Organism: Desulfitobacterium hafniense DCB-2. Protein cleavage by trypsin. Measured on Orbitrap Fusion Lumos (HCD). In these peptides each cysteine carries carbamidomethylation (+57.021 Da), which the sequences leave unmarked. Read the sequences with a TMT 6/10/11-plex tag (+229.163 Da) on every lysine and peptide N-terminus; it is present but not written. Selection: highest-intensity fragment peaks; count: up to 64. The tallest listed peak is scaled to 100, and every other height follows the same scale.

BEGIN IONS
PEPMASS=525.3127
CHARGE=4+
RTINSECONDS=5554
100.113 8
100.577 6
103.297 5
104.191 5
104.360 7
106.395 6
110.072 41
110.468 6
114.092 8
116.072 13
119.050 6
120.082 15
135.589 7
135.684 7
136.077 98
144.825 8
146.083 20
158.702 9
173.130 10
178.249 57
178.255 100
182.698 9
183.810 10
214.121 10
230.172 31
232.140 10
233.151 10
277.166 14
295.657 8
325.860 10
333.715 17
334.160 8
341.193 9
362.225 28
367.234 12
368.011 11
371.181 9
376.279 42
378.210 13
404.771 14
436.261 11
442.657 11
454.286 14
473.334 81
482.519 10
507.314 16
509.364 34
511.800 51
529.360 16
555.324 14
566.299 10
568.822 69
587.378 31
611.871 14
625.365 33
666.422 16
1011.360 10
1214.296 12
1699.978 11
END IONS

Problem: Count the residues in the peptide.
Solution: Residues: 15.

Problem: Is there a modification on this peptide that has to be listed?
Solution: None to report.

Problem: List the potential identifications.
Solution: VSLHGIADNLYVNPK (prob. 99%)

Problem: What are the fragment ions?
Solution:
y1	376.279
y2	473.334
y3	587.378
b3	529.360
b4	666.422
b4++	333.715
b5++	362.225
b7++	454.286
b8++	511.800
b9++	568.822
b10++	625.365
internal-VN	214.121
imm(H)	110.072
imm(Y)	136.077
tag ion	230.172

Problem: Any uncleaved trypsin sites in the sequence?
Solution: Count: 0.